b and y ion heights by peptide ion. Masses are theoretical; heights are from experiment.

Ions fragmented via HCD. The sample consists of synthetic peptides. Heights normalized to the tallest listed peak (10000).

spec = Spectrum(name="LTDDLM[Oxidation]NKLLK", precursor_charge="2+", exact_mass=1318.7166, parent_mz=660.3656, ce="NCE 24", data=[(603.8235, 10000, "y10 2+"), (147.1128, 6665, "y1"), (553.2997, 6665, "y9 2+"), (1105.5922, 6665, "y9"), (1060.5343, 3333, "b9"), (1173.6184, 3333, "b10")])

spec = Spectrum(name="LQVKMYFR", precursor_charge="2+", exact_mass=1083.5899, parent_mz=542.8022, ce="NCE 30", data=[(843.4545, 10000, "y6"), (242.1499, 8398, "b2"), (744.3862, 6602, "y5"), (616.2912, 4600, "y4"), (486.2602, 2000, "y7 2+"), (485.2507, 1600, "y3"), (422.2309, 1200, "y6 2+"), (175.1190, 1000, "y1"), (341.2183, 1000, "b3"), (372.6967, 600, "y5 2+"), (971.5131, 500, "y7"), (322.1874, 400, "y2"), (600.3538, 300, "b5"), (763.4171, 100, "b6"), (910.4855, 100, "b7")])

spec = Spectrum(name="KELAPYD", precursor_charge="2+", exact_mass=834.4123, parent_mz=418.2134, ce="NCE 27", data=[(442.2660, 10000, "b4"), (134.0448, 7100, "y1"), (539.3188, 6699, "b5"), (702.3821, 4099, "b6"), (394.1609, 2900, "y3"), (297.1081, 1801, "y2"), (270.1630, 900, "b5 2+"), (371.2289, 900, "b3"), (258.1448, 800, "b2"), (465.1980, 700, "y4"), (221.6366, 100, "b4 2+")])

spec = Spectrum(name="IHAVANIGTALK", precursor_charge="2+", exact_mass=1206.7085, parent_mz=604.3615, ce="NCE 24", data=[(251.1503, 10000, "b2"), (957.5728, 7998, "y10"), (547.8195, 7700, "y11 2+"), (322.1874, 3601, "b3"), (886.5356, 2100, "y9"), (787.4672, 1801, "y8"), (421.2558, 1500, "b4"), (716.4301, 600, "y7"), (489.3031, 500, "y5"), (492.2929, 500, "b5"), (147.1128, 400, "y1"), (260.1969, 300, "y2"), (719.4199, 300, "b7"), (331.2340, 200, "y3"), (432.2816, 200, "y4"), (602.3872, 200, "y6"), (606.3358, 200, "b6"), (948.5261, 200, "b10"), (1061.6102, 200, "b11")])

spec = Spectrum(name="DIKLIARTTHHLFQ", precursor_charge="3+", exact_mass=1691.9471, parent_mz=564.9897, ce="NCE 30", data=[(147.0764, 10000, "y1"), (668.8779, 2400, "y11 2+"), (732.9254, 2300, "y12 2+"), (643.8701, 1899, "b11 2+"), (294.1448, 1801, "y2"), (700.4120, 1801, "b12 2+"), (612.3358, 800, "y10 2+"), (575.3406, 700, "b10 2+"), (229.1183, 400, "b2"), (544.2878, 400, "y4"), (470.2973, 300, "b4"), (555.7938, 300, "y9 2+"), (681.3467, 200, "y5"), (1149.6738, 200, "b10"), (407.2289, 100, "y3")])

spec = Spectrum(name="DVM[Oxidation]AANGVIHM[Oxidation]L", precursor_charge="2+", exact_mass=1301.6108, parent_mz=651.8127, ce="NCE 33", data=[(362.1380, 10000, "b3"), (416.1962, 9746, "y3"), (215.1026, 7720, "b2"), (799.4131, 3672, "y7"), (433.1751, 3418, "b4"), (529.2803, 3418, "y4"), (870.4502, 3418, "y8"), (941.4873, 2913, "y9"), (279.1373, 2786, "y2"), (685.3702, 2786, "y6"), (132.1019, 1898, "y1"), (504.2122, 1013, "b5"), (628.3487, 759, "y5"), (544.7650, 633, "y10 2+"), (1088.5227, 506, "y10")])

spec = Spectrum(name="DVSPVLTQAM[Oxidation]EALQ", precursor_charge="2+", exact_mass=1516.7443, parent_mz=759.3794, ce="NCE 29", data=[(147.0764, 10000, "y1"), (260.1605, 3899, "y2"), (215.1026, 1801, "b2"), (611.3399, 1600, "b6"), (302.1347, 1500, "b3"), (498.2558, 1500, "b5"), (399.1874, 900, "b4"), (907.4189, 900, "y8"), (712.3876, 700, "b7"), (1258.5984, 700, "b12"), (806.3713, 600, "y7"), (678.3127, 500, "y6"), (911.4833, 500, "b9"), (607.2756, 400, "y5"), (1216.6241, 400, "y11"), (331.1976, 300, "y3"), (460.2402, 300, "y4"), (840.4462, 300, "b8"), (1020.5031, 300, "y9"), (1187.5613, 300, "b11"), (1371.6825, 300, "b13"), (1058.5187, 200, "b10")])

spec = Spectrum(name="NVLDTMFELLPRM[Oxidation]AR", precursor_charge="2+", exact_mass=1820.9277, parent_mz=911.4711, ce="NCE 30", data=[(690.8600, 10000, "y11 2+"), (214.1186, 2000, "b2"), (175.1190, 1400, "y1"), (646.3453, 900, "y5"), (543.2773, 800, "b5"), (804.9155, 800, "y13 2+"), (950.4288, 800, "b8"), (327.2027, 700, "b3"), (872.5135, 600, "y7"), (748.3734, 500, "y12 2+"), (1063.5128, 500, "b9"), (1647.8234, 500, "b14"), (436.7604, 400, "y7 2+"), (442.2296, 400, "b4"), (640.3361, 400, "y10 2+"), (674.3178, 400, "b6"), (821.3862, 400, "b7"), (1176.5969, 400, "b10"), (246.1561, 200, "y2"), (393.1915, 200, "y3"), (574.8159, 200, "y9 2+"), (854.4496, 200, "y14 2+"), (1148.6245, 200, "y9"), (1279.6649, 200, "y10")])

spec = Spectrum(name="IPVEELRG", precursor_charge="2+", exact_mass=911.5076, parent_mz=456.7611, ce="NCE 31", data=[(603.3097, 10000, "y5"), (400.2191, 9702, "y7 2+"), (702.3781, 8501, "y6"), (799.4308, 6201, "y7"), (345.2245, 1700, "y3"), (474.2671, 1600, "y4"), (211.1441, 900, "b2"), (232.1404, 200, "y2")])

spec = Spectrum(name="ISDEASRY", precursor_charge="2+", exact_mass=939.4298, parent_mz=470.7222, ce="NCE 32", data=[(827.3530, 10000, "y7"), (740.3210, 5498, "y6"), (625.2940, 3301, "y5"), (496.2514, 2100, "y4"), (201.1234, 1000, "b2"), (182.0812, 900, "y1"), (425.2143, 700, "y3"), (316.1503, 200, "b3"), (338.1823, 200, "y2")])

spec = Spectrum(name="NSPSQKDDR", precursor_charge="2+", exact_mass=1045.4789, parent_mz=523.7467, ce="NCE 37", data=[(845.4112, 10000, "y7"), (290.1459, 8999, "y2"), (423.2092, 8999, "y7 2+"), (748.3584, 5801, "y6"), (175.1190, 4800, "y1"), (466.7253, 2600, "y8 2+"), (661.3264, 2500, "y5"), (533.2678, 2400, "y4"), (202.0822, 2200, "b2"), (374.6828, 1899, "y6 2+"), (405.1729, 1600, "y3"), (299.1350, 300, "b3"), (331.1668, 300, "y5 2+"), (932.4432, 300, "y8"), (757.3475, 200, "b7")])

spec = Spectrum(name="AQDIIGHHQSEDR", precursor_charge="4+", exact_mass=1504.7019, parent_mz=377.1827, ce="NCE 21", data=[(483.2128, 10000, "y8 2+"), (539.7549, 8315, "y9 2+"), (436.2093, 3613, "y11 3+"), (386.1726, 1687, "y6 2+"), (200.1030, 1566, "b2"), (315.1299, 1566, "b3"), (454.7021, 1566, "y7 2+"), (360.1723, 1445, "y9 3+"), (771.3380, 1326, "y6"), (290.1459, 1085, "y2"), (478.8955, 1085, "y12 3+"), (506.2205, 1085, "y4"), (428.2140, 964, "b4"), (175.1190, 723, "y1"), (596.2969, 723, "y10 2+"), (634.2791, 723, "y5"), (419.1885, 602, "y3"), (397.8670, 482, "y10 3+"), (303.4705, 361, "y7 3+"), (317.6432, 361, "y5 2+"), (322.4776, 361, "y8 3+"), (653.8104, 361, "y11 2+")])